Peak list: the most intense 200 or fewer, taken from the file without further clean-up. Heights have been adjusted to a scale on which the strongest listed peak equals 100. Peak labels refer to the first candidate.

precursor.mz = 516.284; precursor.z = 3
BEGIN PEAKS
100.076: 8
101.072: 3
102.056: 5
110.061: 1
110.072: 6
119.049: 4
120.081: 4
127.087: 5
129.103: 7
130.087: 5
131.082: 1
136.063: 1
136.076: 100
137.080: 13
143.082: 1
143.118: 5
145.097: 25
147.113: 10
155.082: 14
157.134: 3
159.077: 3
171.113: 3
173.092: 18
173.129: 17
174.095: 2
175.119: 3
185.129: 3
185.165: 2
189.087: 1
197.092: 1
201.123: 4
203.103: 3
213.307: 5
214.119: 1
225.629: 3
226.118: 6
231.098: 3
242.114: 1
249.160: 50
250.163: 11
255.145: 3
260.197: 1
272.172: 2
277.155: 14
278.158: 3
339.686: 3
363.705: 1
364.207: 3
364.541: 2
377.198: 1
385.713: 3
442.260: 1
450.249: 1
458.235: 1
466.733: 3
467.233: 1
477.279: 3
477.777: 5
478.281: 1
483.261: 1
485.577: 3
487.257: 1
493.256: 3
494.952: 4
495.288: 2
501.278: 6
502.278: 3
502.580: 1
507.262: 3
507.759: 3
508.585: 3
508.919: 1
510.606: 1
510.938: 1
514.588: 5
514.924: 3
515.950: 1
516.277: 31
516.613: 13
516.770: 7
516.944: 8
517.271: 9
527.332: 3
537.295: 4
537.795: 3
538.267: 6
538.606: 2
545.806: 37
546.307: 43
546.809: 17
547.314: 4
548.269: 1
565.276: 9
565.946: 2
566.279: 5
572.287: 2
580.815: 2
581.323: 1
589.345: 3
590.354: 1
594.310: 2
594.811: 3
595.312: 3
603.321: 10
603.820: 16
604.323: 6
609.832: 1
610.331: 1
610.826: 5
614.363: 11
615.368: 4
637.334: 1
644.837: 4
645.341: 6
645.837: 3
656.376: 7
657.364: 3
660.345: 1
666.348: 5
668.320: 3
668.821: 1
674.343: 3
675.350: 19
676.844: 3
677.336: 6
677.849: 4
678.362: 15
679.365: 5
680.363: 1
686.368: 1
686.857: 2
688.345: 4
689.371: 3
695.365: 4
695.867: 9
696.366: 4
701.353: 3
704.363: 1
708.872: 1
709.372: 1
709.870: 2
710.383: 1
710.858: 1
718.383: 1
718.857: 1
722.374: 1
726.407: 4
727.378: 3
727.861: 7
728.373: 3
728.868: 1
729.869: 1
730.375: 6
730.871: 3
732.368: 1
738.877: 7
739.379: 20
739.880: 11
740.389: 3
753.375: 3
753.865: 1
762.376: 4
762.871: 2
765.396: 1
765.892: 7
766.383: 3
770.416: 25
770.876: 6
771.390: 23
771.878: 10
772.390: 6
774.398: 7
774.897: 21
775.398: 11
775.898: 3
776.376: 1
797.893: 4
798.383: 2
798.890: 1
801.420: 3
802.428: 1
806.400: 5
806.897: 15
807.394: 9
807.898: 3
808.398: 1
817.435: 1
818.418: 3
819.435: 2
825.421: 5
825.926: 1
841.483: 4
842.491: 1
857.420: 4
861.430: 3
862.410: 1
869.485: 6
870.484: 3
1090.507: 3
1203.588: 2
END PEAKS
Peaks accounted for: 102.06 immonium E; 129.10 y1-H2O; 130.09 y1-NH3; 143.12 a2; 147.11 y1; 171.11 b2; 225.63 y3^2; 339.69 y5^2; 377.20 b7-NH3^2; 385.71 b7^2; 450.25 y3; 494.95 precursor-CH4SO^3; 495.29 precursor-CH4SO^3+i; 501.28 y4-CH4SO; 502.28 y4-CH4SO+i; 510.61 precursor-NH3^3; 510.94 precursor-NH3^3+i; 527.33 b5; 565.28 y4; 566.28 y4+i; 610.83 y10^2; 614.36 y5-CH4SO; 615.37 y5-CH4SO+i; 656.38 b6; 660.35 y5-H2O; 678.36 y5; 679.37 y5+i; 680.36 y5+2i; 770.42 b7; 869.49 b8; 870.48 b8+i
Top candidate: GIRLSENVIDRM[+15.9949]K
Confidence: 90%
Modifications: oxidation on M12
Calculated mass: 1545.8297 Da
Matched intensity: 14%
Bond coverage: 9 of 12
Organism: Mus musculus
Precursor neutral mass: 1545.830 Da
Order not fixed by the main ion series: G1-I2, L4-S5, R11-M12

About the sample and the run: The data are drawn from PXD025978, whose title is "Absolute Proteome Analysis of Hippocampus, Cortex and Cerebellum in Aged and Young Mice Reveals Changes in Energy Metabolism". Taxon: Mus musculus. The sample: strain: C57BL/10J; extract: SDS lysate, MED FASP LysC and trypsin digest. The peptides come from proteins digested with trypsin. These are HCD spectra acquired on Q Exactive HF.